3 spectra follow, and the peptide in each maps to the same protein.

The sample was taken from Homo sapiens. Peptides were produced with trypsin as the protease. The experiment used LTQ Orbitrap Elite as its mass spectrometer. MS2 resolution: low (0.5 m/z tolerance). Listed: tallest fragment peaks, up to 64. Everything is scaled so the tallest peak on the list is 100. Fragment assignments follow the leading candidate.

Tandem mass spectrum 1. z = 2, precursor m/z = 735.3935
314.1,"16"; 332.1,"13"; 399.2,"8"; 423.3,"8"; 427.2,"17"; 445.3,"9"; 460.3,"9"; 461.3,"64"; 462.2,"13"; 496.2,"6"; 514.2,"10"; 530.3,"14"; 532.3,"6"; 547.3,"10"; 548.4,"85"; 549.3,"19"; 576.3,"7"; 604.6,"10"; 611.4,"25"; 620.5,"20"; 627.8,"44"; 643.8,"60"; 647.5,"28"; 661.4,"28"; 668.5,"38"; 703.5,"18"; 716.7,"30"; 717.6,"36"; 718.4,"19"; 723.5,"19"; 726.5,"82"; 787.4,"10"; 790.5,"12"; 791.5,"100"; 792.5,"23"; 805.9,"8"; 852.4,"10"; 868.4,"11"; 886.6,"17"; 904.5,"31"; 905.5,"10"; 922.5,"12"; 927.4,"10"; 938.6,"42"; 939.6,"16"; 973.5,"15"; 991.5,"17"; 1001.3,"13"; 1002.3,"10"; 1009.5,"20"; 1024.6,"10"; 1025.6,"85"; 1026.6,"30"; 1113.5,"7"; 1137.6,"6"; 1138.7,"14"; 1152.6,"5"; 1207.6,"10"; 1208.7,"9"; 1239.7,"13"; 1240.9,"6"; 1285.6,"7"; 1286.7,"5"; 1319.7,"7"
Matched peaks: 791.5: y9; 1025.6: y11; 548.4: y6; 726.5: precursor-18(2+); 461.3: y5; 938.6: y10; 904.5: b9-18; 1026.6: y11 13C; 661.4: b6-18; 647.5: y7; 792.5: y9 13C; 620.5: y13(2+); 1009.5: b10; 549.3: y6 13C; 427.2: b4-18; 991.5: b10-18; 314.1: b3-18; 939.6: y10 13C; 1138.7: y12; 530.3: y6-18; 1239.7: y13; 462.2: y5 13C; 332.1: b3; 922.5: b9; 514.2: b5-18; 905.5: b9-18 13C; 445.3: b4; 1319.7: b14; 532.3: b5
Leading candidate: TETISFGSVSPGGVK[Label:2H(4)]
Match probability: 99%

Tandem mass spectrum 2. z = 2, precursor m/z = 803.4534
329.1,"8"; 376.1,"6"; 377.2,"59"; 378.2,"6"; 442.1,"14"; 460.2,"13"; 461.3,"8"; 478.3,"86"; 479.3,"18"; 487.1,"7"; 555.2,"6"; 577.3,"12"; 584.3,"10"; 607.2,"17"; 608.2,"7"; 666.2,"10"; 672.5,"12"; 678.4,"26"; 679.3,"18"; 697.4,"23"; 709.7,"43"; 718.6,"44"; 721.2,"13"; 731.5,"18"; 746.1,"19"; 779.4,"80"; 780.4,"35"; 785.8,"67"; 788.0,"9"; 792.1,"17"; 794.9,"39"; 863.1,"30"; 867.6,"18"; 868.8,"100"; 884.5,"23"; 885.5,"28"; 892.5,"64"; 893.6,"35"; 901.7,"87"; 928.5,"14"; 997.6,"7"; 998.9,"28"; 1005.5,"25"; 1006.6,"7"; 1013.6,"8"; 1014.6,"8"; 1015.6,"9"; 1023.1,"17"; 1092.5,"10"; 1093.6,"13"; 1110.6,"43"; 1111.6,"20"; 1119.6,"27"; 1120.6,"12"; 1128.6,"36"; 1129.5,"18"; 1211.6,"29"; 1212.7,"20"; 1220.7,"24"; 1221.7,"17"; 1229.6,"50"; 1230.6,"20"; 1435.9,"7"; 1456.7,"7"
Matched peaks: 478.3: y4; 779.4: y7; 892.5: y8; 377.2: y3; 1229.6: b12; 718.6: y13(2+); 1110.6: b11-18; 1128.6: b11; 780.4: y7 13C; 893.6: y8 13C; 1211.6: b12-18; 1119.6: y10; 678.4: y6; 1005.5: y9; 1220.7: y11; 697.4: b7-17; 1111.6: b11-18 13C; 1230.6: b12 13C; 479.3: y4 13C; 1129.5: b11 13C; 1221.7: y11 13C; 928.5: b9; 460.2: y4-18; 577.3: y5; 1120.6: y10 13C; 584.3: b6-17; 1006.6: y9 13C; 487.1: b5; 1435.9: y13; 378.2: y3 13C
Leading candidate: GISQTNLITTVTPEK[Label:2H(4)]
Match probability: 99%

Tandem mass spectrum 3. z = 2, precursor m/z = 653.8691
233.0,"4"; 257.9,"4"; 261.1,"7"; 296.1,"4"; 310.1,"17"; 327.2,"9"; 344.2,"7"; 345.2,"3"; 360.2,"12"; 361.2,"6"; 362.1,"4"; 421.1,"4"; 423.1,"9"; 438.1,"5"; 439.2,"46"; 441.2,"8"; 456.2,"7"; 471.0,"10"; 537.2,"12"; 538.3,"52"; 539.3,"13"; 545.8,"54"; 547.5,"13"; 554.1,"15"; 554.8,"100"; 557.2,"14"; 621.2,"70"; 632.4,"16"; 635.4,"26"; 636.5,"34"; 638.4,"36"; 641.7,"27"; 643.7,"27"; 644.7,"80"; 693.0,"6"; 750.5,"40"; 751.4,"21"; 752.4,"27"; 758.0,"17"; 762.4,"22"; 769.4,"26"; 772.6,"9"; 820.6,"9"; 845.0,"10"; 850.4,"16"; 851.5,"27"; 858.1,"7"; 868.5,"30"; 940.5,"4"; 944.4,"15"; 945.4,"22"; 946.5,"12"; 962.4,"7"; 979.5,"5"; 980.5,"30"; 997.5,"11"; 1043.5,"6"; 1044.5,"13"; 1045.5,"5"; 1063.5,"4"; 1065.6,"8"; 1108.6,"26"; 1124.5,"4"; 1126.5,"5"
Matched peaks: 554.8: y9(2+); 644.7: precursor-18(2+); 545.8: y9-18(2+); 538.3: y4; 439.2: y3; 750.5: y6; 638.4: b6-18; 868.5: b8; 980.5: y8; 851.5: y7; 752.4: b7-17; 1108.6: y9 or b10-18; 769.4: b7; 310.1: b3-17 or y2; 850.4: b8-18; 557.2: b5; 539.3: y4 13C; 997.5: b9; 327.2: b3; 456.2: b4; 962.4: y8-18; 1126.5: b10; 979.5: b9-18; 438.1: b4-18; 421.1: y3-18
Leading candidate: VVQETVLVEER[Label:13C(6)]
Match probability: 99%

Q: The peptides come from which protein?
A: Band 4.1-like protein 3 (EPB41L3, Q9Y2J2).

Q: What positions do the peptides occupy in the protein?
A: GISQTNLITTVTPEK (458-472), VVQETVLVEER (851-861), TETISFGSVSPGGVK (953-967).

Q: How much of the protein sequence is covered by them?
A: They cover 4% of the protein, 41 of its 1087 residues.